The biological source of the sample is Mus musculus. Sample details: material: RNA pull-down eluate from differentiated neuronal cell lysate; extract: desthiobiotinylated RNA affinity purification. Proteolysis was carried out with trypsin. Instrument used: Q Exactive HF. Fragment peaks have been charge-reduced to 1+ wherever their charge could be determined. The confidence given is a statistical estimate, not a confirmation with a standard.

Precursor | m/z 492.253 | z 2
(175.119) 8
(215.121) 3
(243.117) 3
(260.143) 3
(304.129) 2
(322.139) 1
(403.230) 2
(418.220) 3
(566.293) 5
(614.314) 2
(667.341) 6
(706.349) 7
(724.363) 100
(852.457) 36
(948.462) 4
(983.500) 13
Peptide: MKGTYVER - 0.99
Elemental formula: C42H70N12O13S
Share of listed intensity explained: 94%
Bonds covered: 6 of 7
Taxon: Mus musculus
Stretches of unproven order: V6-E7
Fragment ions: y6 at 724.363 | y7 at 852.457 | precursor at 983.500 | y1 at 175.119 | y6-H2O at 706.349 | y5 at 667.341 | y4 at 566.293 | b2 at 260.143 | b2-NH3 at 243.117 | y3 at 403.230 | int GTY-H2O at 304.129 | int GTY at 322.139